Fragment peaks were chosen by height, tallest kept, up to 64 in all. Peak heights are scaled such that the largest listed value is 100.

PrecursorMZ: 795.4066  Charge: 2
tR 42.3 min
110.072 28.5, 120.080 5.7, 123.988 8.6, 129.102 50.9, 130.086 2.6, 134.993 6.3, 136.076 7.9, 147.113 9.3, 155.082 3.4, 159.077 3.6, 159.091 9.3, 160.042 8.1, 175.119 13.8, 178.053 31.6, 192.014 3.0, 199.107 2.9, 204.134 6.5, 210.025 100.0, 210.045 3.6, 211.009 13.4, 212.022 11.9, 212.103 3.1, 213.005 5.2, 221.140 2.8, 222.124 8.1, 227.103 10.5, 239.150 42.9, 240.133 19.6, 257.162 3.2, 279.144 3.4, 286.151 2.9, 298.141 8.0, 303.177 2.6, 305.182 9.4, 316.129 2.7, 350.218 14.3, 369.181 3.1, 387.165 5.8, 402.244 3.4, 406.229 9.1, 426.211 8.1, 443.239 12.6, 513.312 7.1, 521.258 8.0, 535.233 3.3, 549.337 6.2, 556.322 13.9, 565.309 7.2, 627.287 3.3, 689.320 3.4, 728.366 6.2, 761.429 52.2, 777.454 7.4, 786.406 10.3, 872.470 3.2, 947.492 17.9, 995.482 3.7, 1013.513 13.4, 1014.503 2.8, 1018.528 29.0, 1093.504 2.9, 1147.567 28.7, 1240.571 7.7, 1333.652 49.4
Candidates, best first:
  QKWEAE(cam)PVYVQR 90%
Mods: carbamidomethylation on E6
Formula: C72H108N20O21
Error: -0.7 ppm
Cleavages seen: 9 of 11
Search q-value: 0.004
Source protein: Zinc-alpha-2-glycoprotein (AZGP1, P25311)
Residues: 166-177
Fragment matches: imm. Y = 136.076; imm. W = 159.091; y1 = 175.119; b2-H2O = 239.150; b2-NH3 = 240.133; b2 = 257.162; y2-NH3 = 286.151; y2 = 303.177; internal WE = 316.129; internal WEA = 387.165; y3 = 402.244; b3-NH3 = 426.211; b3 = 443.239; y4 = 565.309; y6 = 761.429; prec-H2O 2+ = 786.406; y7 = 947.492; y8 = 1018.528; y9 = 1147.567; y10 = 1333.652

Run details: The sample under study is from Homo sapiens. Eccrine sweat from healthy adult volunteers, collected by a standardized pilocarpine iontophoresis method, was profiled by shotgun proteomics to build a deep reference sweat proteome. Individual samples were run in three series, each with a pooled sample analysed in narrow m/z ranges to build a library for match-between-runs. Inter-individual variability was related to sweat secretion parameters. Sample details: run type: pooled QC. Protease: trypsin. The instrument was Q Exactive Plus, and the fragmentation method was HCD.